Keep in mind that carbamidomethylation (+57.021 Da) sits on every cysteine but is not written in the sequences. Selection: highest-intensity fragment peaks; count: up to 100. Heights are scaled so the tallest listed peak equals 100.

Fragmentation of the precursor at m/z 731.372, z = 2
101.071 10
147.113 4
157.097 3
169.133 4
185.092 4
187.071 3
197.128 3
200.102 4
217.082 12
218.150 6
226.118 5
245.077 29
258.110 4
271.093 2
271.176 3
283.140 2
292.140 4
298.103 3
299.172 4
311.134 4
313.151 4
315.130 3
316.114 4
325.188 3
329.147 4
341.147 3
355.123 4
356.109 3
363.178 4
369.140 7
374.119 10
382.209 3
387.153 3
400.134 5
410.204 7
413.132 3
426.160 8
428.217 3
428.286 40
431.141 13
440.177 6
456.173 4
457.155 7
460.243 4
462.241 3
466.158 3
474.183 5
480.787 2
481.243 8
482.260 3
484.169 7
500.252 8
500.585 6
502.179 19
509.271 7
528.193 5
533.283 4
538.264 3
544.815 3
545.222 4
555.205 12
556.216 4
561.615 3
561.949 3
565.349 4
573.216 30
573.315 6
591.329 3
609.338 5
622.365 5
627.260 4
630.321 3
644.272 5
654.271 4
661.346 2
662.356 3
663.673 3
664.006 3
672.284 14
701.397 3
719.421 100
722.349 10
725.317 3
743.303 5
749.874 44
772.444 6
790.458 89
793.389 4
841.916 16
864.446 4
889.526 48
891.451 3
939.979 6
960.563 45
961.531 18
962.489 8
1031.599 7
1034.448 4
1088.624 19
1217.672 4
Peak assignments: 147.113 (y(1)), 187.071 (internal EG), 200.102 (internal GAA), 217.082 (a(2)), 218.150 (y(2)), 226.118 (internal APG), 245.077 (b(2)), 258.110 (internal EGA), 292.140 (internal PGH), 298.103 (internal EEG-H2O), 299.172 (internal GAAV), 316.114 (internal EEG), 325.188 (internal VAPG), 329.147 (internal EGAA), 356.109 (b(3)-H2O), 363.178 (internal APGH), 374.119 (b(3)), 387.153 (internal EEGA), 413.132 (b(4)-H2O), 428.286 (y(4)), 431.141 (b(4)), 474.183 (a(5)), 480.787 (y(10)++), 484.169 (b(5)-H2O), 502.179 (b(5)), 544.815 (y(12)++), 545.222 (a(6)), 555.205 (b(6)-H2O), 556.216 (b(6)-H2O M+1), 565.349 (y(5)), 573.216 (b(6)), 573.315 (internal PGHPLA), 609.338 (y(13)++), 622.365 (y(6)), 654.271 (b(7)-H2O), 672.284 (b(7)), 719.421 (y(7)), 725.317 (b(8)-H2O), 790.458 (y(8)), 889.526 (y(9)), 960.563 (y(10)), 1031.599 (y(11)), 1034.448 (b(11)), 1088.624 (y(12)), 1217.672 (y(13))
Match: DEEGAAVAPGHPLAK, 0.99
Mods: none | Molecular formula: C63H100N18O22 | Theoretical neutral mass: 1460.7260 Da | Bond coverage: 12 of 14 | Measured neutral mass: 1460.729 Da | Residues the ladder does not order: D1-E2, P12-L13

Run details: Sample conditions: run type: standard; material: synthetic tryptic peptide pool. Acquisition: HCD on Orbitrap Fusion ETD. No biological sample was used; the peptides were synthesised.